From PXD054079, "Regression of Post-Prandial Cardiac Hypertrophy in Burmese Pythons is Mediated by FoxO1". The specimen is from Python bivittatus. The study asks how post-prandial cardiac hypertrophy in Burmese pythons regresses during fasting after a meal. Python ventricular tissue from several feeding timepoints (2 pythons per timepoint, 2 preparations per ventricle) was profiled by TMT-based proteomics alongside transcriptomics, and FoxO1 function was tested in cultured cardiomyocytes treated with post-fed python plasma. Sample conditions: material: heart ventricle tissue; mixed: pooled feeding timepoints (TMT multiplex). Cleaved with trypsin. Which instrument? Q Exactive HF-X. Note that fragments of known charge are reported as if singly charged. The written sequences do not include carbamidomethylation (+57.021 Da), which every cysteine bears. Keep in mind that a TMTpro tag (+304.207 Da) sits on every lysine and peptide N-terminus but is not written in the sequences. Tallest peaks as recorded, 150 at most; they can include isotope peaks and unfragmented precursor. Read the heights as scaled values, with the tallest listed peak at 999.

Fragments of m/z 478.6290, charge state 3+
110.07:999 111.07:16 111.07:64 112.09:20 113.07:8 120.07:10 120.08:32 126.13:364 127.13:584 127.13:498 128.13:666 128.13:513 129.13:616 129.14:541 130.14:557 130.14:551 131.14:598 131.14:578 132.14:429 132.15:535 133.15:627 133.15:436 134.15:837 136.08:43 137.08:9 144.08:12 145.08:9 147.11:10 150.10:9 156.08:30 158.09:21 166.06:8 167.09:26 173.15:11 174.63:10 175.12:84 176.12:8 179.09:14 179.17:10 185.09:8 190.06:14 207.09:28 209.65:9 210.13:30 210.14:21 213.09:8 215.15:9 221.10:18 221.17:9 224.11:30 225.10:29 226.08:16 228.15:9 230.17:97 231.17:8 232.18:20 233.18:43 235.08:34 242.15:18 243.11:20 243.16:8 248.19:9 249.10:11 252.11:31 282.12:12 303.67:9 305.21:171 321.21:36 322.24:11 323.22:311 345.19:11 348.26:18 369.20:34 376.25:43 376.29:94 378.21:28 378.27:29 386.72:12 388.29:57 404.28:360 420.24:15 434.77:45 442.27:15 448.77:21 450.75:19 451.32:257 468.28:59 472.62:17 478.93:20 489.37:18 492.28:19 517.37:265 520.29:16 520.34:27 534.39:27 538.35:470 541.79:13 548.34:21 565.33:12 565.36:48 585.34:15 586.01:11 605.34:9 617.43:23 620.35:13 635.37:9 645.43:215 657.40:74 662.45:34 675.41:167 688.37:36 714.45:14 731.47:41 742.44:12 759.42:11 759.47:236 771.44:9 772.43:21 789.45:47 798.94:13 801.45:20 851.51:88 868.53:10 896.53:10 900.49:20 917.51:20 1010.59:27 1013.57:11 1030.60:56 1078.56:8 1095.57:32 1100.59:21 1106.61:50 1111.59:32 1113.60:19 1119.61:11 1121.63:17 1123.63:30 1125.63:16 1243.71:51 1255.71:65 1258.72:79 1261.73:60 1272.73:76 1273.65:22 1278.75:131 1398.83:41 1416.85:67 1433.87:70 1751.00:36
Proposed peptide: VIQNHSK, confident
Mods: only the fixed ones
Formula: C51[13C]14H110N14[15N]4O17
Monoisotopic mass: 1432.8647 Da
Mass error: +0.3 ppm
Intensity explained: 82%
Backbone bonds with an ion: 6 of 6
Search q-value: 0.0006
Species: Python bivittatus
Neutral mass: 1432.865 Da
Residues whose order the peaks leave open: none
Identified fragments: 110.07 -> immonium H; 111.07 -> immonium H 13C; 126.13 -> reporter; 127.13 -> reporter; 127.13 -> reporter; 128.13 -> reporter; 128.13 -> reporter; 129.13 -> reporter; 129.14 -> reporter; 130.14 -> reporter; 130.14 -> reporter; 131.14 -> reporter; 131.14 -> reporter; 132.14 -> reporter; 132.15 -> reporter; 133.15 -> reporter; 133.15 -> reporter; 134.15 -> reporter; 207.09 -> internal HS-H2O; 224.11 -> internal NH-CO; 225.10 -> internal HS; 242.15 -> internal IQ; 243.11 -> internal QN; 252.11 -> internal NH; 305.21 -> tag ion; 376.29 -> a1; 386.72 -> y4-NH3^2; 404.28 -> b1; 448.77 -> b5^2; 450.75 -> y5-NH3^2; 451.32 -> y1; 472.62 -> precursor-H2O^3; 489.37 -> a2; 492.28 -> b6^2; 517.37 -> b2; 520.34 -> y2-H2O; 538.35 -> y2; 617.43 -> a3; 645.43 -> b3; 657.40 -> y3-H2O; 675.41 -> y3; 731.47 -> a4; 742.44 -> b4-NH3; 759.47 -> b4; 771.44 -> y4-H2O; 772.43 -> y4-NH3; 789.45 -> y4; 868.53 -> a5; 896.53 -> b5; 900.49 -> y5-NH3; 917.51 -> y5; 1013.57 -> y6-NH3; 1030.60 -> y6; 1433.87 -> precursor